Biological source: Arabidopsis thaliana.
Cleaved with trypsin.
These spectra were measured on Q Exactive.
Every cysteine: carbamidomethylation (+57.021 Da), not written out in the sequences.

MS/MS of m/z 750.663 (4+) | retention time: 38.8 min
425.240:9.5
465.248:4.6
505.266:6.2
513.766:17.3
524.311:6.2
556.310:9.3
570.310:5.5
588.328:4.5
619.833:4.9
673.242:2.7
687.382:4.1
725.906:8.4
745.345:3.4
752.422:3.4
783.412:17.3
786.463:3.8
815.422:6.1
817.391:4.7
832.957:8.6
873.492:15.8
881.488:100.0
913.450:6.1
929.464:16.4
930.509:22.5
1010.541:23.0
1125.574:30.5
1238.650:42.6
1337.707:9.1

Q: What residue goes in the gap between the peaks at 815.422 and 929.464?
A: It works out to 114.042, which fits asparagine (N) (residue mass 114.043).

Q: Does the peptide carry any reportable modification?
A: Negative.

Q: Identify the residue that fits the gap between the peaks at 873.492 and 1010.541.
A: Gap 137.049: histidine (H), residue mass 137.059.

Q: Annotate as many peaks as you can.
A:
y6 687.382
y8 873.492
y9 1010.541
y10 1125.574
y12 1337.707
y13(2+) 725.906
y14(2+) 783.412
y15(2+) 832.957
b8 815.422
b9 929.464
b10(2+) 513.766
b11(2+) 570.310
b12 1238.650
b12(2+) 619.833
b17(2+) 881.488
int PVDL 425.240
int VIDH 465.248
int PVDLV 524.311

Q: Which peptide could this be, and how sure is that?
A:
1. LGSDSNKINPLVPVDLVIDHSVQVDVAR (confidence 99%)

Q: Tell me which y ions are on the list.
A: y6, y8, y9, y10, y12, y13, y14 and y15.

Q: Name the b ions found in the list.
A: b8, b9, b10, b11, b12 and b17.